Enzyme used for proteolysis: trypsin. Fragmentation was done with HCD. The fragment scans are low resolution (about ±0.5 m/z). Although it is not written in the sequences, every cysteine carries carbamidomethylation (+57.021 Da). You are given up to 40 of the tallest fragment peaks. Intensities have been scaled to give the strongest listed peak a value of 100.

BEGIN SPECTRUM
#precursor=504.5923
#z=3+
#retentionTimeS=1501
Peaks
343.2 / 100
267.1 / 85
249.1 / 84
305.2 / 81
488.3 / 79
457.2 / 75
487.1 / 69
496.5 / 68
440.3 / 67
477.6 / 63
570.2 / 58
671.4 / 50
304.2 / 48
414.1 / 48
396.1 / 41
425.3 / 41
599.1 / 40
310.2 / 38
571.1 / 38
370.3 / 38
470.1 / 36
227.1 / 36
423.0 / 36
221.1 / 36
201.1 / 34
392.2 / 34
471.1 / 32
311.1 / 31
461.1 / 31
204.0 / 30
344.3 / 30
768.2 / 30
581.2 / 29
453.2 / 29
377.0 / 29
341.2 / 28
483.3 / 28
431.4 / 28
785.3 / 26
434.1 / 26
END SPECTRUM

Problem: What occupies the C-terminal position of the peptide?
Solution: K = lysine.

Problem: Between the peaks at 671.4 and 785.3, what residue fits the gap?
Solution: The gap comes to 113.9. The residue that fits is asparagine (N), residue mass 114.0.

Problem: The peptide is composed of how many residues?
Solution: 13 residues.

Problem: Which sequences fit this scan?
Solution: EHFGQQNTINPVK
Confidence: 99%
Close rivals: n/a

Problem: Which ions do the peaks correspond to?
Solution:
b2-H2O 249.1
b2 267.1
y3 343.2
b3 414.1
b4-H2O 453.2
y4 457.2
y5 570.2
b5-H2O 581.2
b5 599.1
y6 671.4
y7 785.3

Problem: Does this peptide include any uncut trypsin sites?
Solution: None.

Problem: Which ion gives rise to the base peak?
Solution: The peak at m/z 343.2 is assigned to y3, which represents the last 3 residues (PVK), charge 1+.

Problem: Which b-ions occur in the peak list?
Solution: b2, b3 and b5.

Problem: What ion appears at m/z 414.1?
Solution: The identity of the m/z 414.1 peak is b3: the first 3 residues (EHF), charge 1+.